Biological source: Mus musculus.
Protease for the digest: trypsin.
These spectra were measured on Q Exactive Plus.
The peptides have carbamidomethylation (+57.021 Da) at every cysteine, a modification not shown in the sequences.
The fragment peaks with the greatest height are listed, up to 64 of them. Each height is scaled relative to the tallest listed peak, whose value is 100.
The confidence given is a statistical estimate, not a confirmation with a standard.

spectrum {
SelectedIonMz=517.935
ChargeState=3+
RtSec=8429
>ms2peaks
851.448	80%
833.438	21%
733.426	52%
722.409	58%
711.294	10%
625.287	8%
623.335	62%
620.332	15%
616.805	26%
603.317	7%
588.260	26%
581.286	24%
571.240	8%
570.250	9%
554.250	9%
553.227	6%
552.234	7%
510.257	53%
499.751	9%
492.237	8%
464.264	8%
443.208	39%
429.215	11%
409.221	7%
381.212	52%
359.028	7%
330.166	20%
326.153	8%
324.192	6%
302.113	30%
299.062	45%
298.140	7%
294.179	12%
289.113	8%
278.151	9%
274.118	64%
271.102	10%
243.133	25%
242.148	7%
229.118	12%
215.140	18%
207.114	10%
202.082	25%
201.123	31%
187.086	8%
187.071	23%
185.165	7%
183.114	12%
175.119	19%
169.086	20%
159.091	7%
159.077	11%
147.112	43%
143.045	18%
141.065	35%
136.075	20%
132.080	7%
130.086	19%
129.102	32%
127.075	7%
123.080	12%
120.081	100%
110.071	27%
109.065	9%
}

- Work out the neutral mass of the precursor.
  1550.783 Da, the result of (m/z minus 1.00728) times 3.

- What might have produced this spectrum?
  ADLSNSIEVLESFK [99%]

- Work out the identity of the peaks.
  120.08 (Imm-F), 129.10 (y1-H2O), 130.09 (y1-NH3), 147.11 (y1), 159.08 (a2), 183.11 (internal LS-H2O), 187.07 (b2), 201.12 (internal LS), 202.08 (internal SN), 215.14 (internal IE-CO), 229.12 (internal DL), 243.13 (internal IE), 271.10 (internal SNS-H2O), 289.11 (internal SNS), 294.18 (y2), 330.17 (internal SIE), 381.21 (y3), 510.26 (y4), 570.25 (b6-H2O), 571.24 (b6-NH3), 588.26 (b6), 623.34 (y5), 722.41 (y6), 833.44 (y7-H2O), 851.45 (y7)

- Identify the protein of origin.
  Integrator complex subunit 10 (Ints10, Q8K2A7), residues 401 to 414.

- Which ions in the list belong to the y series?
  y1, y2, y3, y4, y5, y6 and y7.

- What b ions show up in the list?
  b2 and b6.

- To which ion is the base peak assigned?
  That peak, m/z 120.081, is Imm-F: the immonium ion of phenylalanine.